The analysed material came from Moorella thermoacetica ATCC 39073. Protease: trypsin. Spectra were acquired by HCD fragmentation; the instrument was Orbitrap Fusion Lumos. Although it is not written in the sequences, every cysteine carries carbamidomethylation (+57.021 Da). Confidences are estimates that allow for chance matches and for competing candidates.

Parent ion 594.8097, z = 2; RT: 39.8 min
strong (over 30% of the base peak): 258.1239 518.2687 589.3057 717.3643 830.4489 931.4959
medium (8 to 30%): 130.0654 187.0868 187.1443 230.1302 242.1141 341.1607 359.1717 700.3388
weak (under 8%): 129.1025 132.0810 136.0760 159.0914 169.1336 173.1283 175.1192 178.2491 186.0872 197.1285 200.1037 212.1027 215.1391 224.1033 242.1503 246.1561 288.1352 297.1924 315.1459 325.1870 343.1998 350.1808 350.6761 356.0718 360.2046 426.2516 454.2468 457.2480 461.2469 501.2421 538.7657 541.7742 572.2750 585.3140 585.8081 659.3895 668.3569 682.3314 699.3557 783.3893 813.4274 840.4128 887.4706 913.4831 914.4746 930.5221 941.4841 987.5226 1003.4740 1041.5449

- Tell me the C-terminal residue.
  Arginine [R].

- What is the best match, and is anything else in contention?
  AWTIQAGTNAR, probability 0.99

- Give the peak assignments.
  175.1192 → y1
246.1561 → y2
461.2469 → y4
518.2687 → y5
589.3057 → y6
717.3643 → y7
830.4489 → y8
931.4959 → y9
258.1239 → b2
359.1717 → b3
501.2421 → y5-NH3
572.2750 → y6-NH3
699.3557 → y7-H2O
700.3388 → y7-NH3
350.1808 → y7-H2O^2
350.6761 → y7-NH3^2
813.4274 → y8-NH3
913.4831 → y9-H2O
914.4746 → y9-NH3
457.2480 → y9-H2O^2
341.1607 → b3-H2O
454.2468 → b4-H2O
230.1302 → a2
585.8081 → p-H2O^2
186.0872 → internal NA
187.1443 → internal TI-CO
197.1285 → internal TI-H2O
200.1037 → internal QA
215.1391 → internal TI
242.1503 → internal IQ
288.1352 → internal WT
325.1870 → internal TIQ-H2O
343.1998 → internal TIQ
159.0914 → immonium W

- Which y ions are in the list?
  y1, y2, y4, y5, y6, y7, y8 and y9.